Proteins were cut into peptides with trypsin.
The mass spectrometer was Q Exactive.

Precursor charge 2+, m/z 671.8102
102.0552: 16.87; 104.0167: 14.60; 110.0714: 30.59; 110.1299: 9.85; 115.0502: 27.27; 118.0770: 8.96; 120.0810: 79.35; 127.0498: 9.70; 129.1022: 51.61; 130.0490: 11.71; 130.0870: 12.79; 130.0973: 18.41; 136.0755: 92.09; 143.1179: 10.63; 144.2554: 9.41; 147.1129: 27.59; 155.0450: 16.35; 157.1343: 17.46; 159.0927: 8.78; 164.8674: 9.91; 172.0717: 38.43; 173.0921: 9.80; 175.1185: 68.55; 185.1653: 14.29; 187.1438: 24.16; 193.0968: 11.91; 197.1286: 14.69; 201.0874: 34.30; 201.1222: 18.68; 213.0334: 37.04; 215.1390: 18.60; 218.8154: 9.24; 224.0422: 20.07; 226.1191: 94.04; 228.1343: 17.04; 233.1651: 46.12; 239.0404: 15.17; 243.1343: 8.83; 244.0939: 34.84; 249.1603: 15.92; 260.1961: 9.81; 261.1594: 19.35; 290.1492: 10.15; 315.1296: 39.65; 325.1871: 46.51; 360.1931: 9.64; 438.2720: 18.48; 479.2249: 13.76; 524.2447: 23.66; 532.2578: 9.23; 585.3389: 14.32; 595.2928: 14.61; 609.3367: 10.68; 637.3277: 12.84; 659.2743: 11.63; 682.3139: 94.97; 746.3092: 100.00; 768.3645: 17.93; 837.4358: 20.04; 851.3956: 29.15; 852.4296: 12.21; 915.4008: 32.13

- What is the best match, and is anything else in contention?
  GGEAIM[Oxidation]MLSFDR (highly likely)

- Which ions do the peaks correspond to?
  Imm-F	120.0810
y1	175.1185
b4	315.1296
b3	244.0939
y7	915.4008
b2	115.0502
y4	524.2447
y6	768.3645
Imm-E	102.0552
y5	637.3277
y2	290.1492